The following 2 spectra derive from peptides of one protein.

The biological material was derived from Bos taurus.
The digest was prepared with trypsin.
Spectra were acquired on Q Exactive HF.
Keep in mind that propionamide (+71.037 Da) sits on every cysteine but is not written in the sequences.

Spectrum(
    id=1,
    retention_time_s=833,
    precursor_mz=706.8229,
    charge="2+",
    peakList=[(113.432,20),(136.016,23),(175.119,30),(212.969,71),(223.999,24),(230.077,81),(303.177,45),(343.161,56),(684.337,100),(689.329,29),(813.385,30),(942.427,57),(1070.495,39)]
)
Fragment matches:
175.12,y1
684.34,y6
813.39,y7
942.43,y8
1070.50,y9
230.08,b2
343.16,b3
Proposed peptide: NDLQEEPTSSHR
Estimated confidence: 99%
Other candidates: none

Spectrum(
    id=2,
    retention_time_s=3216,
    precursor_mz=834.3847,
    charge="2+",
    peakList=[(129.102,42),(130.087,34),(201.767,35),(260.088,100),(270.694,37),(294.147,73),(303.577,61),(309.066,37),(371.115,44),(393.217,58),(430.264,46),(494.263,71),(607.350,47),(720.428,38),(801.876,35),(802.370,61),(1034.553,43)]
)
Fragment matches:
294.15,y2
393.22,y3
494.26,y4
607.35,y5
720.43,y6
1034.55,y9
260.09,b3
129.10,y1-H2O
130.09,y1-NH3
430.26,y4-CH4SO
Proposed peptide: SGDMENAENILTVM(+15.99)K
Estimated confidence: 99%
Other candidates: none

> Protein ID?
Leucine-rich PPR motif-containing protein, mitochondrial (LRPPRC, A0AAA9SR44).

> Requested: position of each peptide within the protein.
NDLQEEPTSSHR (67-78), SGDMENAENILTVMK (246-260).

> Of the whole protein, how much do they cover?
27 of its 1404 residues (2%).